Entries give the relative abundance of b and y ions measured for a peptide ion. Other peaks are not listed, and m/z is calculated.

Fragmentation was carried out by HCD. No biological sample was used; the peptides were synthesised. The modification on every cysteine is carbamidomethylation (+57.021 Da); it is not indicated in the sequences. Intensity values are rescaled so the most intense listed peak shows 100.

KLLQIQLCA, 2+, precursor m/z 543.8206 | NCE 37
-----
(250.086 100%) <y2>,
(724.472 55%) <b6>,
(596.413 47%) <b5>,
(483.329 34%) <b4>,
(837.556 25%) <b7>,
(355.270 13%) <b3>,
(363.170 11%) <y3>,
(362.739 4%) <b6(2+)>,
(242.186 3%) <b2>,
(298.710 3%) <b5(2+)>,
(491.228 2%) <y4>,
(604.312 2%) <y5>,
(419.281 2%) <b7(2+)>,
(997.586 1%) <b8>
-----

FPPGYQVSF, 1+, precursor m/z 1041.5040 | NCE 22
-----
(789.393 100%) <b7>,
(894.436 56%) <y8>,
(797.383 54%) <y7>,
(690.325 37%) <b6>,
(876.425 36%) <b8>,
(562.266 19%) <b5>,
(245.128 12%) <b2>,
(480.245 3%) <y4>,
(342.181 3%) <b3>,
(399.203 2%) <b4>,
(643.309 2%) <y5>
-----

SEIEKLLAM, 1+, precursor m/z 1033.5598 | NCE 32
-----
(700.388 100%) <b6>,
(813.472 42%) <b7>,
(459.209 39%) <b4>,
(330.166 38%) <b3>,
(217.082 32%) <b2>,
(587.304 22%) <b5>,
(884.509 16%) <b8>,
(575.359 11%) <y5>,
(704.401 4%) <y6>
-----

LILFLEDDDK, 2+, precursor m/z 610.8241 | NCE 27
-----
(994.473 100%) <y8>,
(227.175 83%) <b2>,
(881.389 54%) <y7>,
(734.320 37%) <y6>,
(340.259 21%) <b3>,
(621.236 15%) <y5>,
(147.113 10%) <y1>,
(497.740 9%) <y8(2+)>,
(487.328 8%) <b4>,
(1107.557 6%) <y9>,
(262.140 6%) <y2>,
(492.194 6%) <y4>,
(554.282 5%) <y9(2+)>
-----